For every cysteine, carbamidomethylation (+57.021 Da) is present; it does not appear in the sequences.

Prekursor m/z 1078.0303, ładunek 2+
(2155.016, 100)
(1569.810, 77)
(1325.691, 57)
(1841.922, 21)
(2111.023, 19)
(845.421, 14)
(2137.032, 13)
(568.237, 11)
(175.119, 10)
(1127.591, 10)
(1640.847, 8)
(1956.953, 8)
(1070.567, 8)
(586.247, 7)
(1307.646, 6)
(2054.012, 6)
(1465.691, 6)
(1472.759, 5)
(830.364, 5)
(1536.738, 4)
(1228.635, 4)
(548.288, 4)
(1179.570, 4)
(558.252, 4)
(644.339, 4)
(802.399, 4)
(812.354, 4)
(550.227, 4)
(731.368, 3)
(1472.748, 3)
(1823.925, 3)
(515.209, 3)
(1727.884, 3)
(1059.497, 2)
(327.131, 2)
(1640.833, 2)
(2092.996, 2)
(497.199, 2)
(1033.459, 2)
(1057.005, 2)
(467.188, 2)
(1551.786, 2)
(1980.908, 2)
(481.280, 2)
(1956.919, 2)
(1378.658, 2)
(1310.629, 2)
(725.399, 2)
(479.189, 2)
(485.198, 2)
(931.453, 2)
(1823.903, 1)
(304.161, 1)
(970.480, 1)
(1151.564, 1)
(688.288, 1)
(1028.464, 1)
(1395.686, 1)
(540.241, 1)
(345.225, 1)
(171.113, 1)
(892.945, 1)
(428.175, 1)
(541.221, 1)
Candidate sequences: {"TPDGGSAPFPTGPKPAEMIER": 0.99}
Mods: none
Molecular formula: C94H147N25O31S
Calculated monoisotopic mass: 2154.0416 Da
Explained intensity: 58%
Cleavages seen: 16 of 20
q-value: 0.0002
Neutral mass: 2154.046 Da
Residues whose order the peaks leave open: P13-K14, P15-E17, M18-I19
Assigned peaks:
171.113,a2
175.119,y1
304.161,y2
327.131,internal-PDGG
428.175,b5
481.280,internal-PTGPK
485.198,internal-PDGGSA
497.199,b6-H2O
515.209,b6
548.288,y4
558.252,a7
568.237,b7-H2O
586.247,b7
812.354,b9-H2O
830.364,b9
845.421,y7
892.945,y17++
1028.464,b11
1070.567,y9
1127.591,y10
1228.635,y11
1310.629,b14
1325.691,y12
1472.759,y13
1551.786,y14-H2O
1569.810,y14
1640.847,y15
1727.884,y16
1823.903,y18-H2O
1841.922,y18
1956.953,y19
2054.012,y20

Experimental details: Species of origin: Streptomyces rimosus subsp. rimosus. The sample: material: cells. The digestion used trypsin. Acquisition instrument: Q Exactive HF. The software merged each recognised isotope cluster into one peak at charge 1.